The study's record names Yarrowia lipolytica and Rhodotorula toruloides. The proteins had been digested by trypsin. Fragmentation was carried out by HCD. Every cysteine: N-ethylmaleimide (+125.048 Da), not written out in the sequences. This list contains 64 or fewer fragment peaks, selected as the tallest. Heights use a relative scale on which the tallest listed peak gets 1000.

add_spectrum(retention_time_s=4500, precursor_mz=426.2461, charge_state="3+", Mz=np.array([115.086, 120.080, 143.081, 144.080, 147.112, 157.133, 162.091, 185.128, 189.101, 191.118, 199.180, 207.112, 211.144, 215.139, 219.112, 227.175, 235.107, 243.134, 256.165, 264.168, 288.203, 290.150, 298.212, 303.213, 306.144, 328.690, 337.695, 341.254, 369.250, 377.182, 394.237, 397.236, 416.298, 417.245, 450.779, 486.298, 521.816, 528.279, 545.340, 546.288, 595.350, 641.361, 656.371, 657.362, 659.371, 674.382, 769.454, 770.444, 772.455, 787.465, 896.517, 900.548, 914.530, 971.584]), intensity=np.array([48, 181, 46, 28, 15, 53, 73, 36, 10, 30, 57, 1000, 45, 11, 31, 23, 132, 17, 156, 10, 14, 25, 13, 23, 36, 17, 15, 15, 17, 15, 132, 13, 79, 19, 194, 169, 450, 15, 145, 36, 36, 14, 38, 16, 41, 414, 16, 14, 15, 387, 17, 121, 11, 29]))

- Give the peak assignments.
  115.09 int. AA-CO; 120.08 immonium F; 143.08 int. AA; 147.11 y1; 157.13 int. AL-CO; 185.13 int. AL; 191.12 int. FA-CO; 199.18 int. LL-CO; 207.11 a2; 215.14 int. LE-CO; 219.11 int. FA; 227.18 int. LL; 235.11 b2; 243.13 int. LE; 256.17 int. AAL; 264.17 y4-H2O++; 290.15 int. FAA; 298.21 int. ALL; 303.21 y2; 306.14 b3; 328.69 y5-H2O++; 337.70 y5++; 369.25 int. AALL; 377.18 b4; 394.24 y6++; 397.24 y10+++; 416.30 y3; 450.78 y7++; 486.30 y8++; 521.82 y9++; 528.28 int. EELR; 545.34 y4; 595.35 y10++; 656.37 y5-H2O; 657.36 y5-NH3; 674.38 y5; 769.45 y6-H2O; 770.44 y6-NH3; 787.47 y6; 900.55 y7; 971.58 y8

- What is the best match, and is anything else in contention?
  {"SFAALLEELRK": 0.99}